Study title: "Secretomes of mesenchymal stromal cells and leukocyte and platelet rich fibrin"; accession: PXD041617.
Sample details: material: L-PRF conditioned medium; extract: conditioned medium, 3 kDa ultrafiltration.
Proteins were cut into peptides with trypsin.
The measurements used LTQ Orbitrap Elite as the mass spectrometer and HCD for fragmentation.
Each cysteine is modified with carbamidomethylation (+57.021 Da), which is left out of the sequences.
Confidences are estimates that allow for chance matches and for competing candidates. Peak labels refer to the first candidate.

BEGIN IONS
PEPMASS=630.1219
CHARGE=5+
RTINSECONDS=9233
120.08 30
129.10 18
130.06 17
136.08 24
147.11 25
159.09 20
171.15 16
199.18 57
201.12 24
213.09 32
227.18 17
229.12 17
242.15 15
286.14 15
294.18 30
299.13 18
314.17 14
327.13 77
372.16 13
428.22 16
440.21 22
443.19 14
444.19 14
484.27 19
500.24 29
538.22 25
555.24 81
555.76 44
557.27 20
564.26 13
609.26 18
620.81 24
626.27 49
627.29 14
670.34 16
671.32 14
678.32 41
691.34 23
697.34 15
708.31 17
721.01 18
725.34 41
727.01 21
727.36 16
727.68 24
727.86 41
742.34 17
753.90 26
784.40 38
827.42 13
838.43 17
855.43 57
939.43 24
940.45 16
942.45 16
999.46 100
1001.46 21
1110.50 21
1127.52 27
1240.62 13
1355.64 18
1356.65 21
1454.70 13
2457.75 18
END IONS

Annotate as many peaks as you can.
immonium F: 120.08
y1-H2O: 129.10
immonium Y: 136.08
y1: 147.11
immonium W: 159.09
a2: 199.18
int. LD-CO: 201.12
int. PD: 213.09
b2: 227.18
int. LD: 229.12
int. LQ: 242.15
int. DAV: 286.14
y2: 294.18
int. VVD: 314.17
int. PDN: 327.13
int. IPDN: 440.21
int. ADAW: 444.19
b5: 484.27
y9^2: 500.24
y10-NH3^2: 555.76
y10^2: 564.26
y11^2: 620.81
int. PDNLDA: 626.27
b6: 670.34
y12^2: 678.32
y5: 691.34
y20^3: 727.01
y13^2: 727.86
b7: 784.40
b8: 855.43
y8: 942.45
y9: 999.46
y10-NH3: 1110.50
y10: 1127.52
y11: 1240.62
y12: 1355.64
y12+i: 1356.65
y13: 1454.70

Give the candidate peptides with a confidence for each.
LIADAWNAIPDNLDAVVDLQGGGHSYFFK (firm, 99%)

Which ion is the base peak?
Ion y9 is the peak at m/z 999.46: the last 9 residues (GGGHSYFFK), charge 1+.